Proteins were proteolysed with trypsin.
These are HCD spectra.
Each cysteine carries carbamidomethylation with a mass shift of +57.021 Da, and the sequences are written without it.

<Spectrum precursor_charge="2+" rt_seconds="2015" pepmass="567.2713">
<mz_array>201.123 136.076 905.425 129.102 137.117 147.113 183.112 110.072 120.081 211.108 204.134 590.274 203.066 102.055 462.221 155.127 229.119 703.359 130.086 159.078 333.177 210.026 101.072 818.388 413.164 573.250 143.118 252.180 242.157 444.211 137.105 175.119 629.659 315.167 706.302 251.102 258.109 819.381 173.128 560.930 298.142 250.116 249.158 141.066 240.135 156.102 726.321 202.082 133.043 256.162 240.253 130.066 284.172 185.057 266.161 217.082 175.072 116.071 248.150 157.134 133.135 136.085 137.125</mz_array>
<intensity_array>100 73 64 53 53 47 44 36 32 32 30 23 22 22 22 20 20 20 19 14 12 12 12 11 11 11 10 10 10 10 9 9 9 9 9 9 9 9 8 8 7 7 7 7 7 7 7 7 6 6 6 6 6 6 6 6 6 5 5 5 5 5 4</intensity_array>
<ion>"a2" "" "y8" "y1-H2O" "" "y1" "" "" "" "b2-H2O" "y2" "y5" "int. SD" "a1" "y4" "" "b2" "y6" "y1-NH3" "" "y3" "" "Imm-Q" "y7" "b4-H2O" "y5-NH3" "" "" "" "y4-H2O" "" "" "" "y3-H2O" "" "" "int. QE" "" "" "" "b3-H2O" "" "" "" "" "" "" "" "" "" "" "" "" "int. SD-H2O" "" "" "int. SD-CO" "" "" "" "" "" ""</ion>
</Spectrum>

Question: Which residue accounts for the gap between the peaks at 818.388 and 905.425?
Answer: Gap of 87.037 observed, consistent with residue mass 87.032 for serine (S).

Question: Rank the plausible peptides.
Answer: EVSDLQEEGK (0.99)

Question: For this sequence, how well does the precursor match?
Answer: The calculated m/z comes out at 567.2697, for an error of +2.9 ppm.

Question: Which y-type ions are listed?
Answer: y1, y2, y3, y4, y5, y6, y7 and y8.